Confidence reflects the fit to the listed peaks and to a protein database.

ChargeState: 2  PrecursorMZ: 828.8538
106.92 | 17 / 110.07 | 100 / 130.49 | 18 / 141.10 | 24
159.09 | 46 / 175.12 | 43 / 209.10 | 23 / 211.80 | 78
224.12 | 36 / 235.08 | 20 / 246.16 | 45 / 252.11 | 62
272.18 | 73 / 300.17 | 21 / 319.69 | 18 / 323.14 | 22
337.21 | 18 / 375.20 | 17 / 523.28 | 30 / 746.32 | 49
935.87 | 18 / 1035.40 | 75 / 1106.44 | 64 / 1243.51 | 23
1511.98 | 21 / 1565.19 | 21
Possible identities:
1) WINHAC[+57.0215]EPNC[+57.0215]EAR - 99%
PTMs: carbamidomethylation on C6 and carbamidomethylation on C10 | Precursor error: -0.1 ppm | Share of listed intensity explained: 69% | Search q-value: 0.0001 | Protein's organism: Cupriavidus necator | Order taken from the database: W1-I2, C6-E7, P8-C10
Fragment annotation: 175.12 is y1 | 246.16 is y2 | 375.20 is y3 | 746.32 is y6 | 1035.40 is y8 | 1106.44 is y9 | 1243.51 is y10 | 300.17 is b2 | 272.18 is a2 | 209.10 is HA internal | 224.12 is NH-CO internal | 252.11 is NH internal | 110.07 is imm(H) | 159.09 is imm(W)

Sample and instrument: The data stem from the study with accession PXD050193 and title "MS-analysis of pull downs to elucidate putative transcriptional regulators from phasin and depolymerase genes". Sampled organism(s): Cupriavidus necator H16. Conditions of this sample: strain: Re2058/pCB113 (derived from H16); material: promoter pull-down eluate from crude protein extract; medium: mineral salts medium with canola oil and urea; treatment: promoter DNA pull-down. Cleavage enzyme: trypsin. Source instrument: Q Exactive HF. Peaks come from MaxQuant's processed lists, in which most multiply charged fragments are given as 1+.